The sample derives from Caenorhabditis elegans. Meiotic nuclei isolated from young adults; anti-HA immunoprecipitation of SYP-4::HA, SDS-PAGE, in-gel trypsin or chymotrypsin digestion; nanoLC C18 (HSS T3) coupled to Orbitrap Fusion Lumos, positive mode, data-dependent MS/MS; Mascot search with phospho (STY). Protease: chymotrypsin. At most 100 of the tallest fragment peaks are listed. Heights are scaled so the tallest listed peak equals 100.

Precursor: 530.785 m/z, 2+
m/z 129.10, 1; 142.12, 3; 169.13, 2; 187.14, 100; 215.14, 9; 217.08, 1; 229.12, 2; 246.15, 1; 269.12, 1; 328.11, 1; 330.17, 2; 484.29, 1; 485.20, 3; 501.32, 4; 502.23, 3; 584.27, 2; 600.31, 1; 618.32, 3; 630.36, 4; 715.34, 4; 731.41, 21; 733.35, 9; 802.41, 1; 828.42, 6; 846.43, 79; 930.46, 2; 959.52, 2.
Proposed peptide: TIDTERVNL
Estimated confidence: 0.99
Theoretical neutral mass: 1059.5560 Da | Share of listed intensity explained: 88% | Cleavages seen: 6 of 8 | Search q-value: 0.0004 | Taxon: Caenorhabditis elegans | Specificity: one end was not made by the enzyme
Ion assignments: 187.14 = a2, 215.14 = b2, 217.08 = DT internal, 229.12 = y2-NH3, 246.15 = y2, 330.17 = b3, 484.29 = y4-NH3, 501.32 = y4, 502.23 = DTER internal, 630.36 = y5, 731.41 = y6, 828.42 = y7-H2O, 846.43 = y7, 959.52 = y8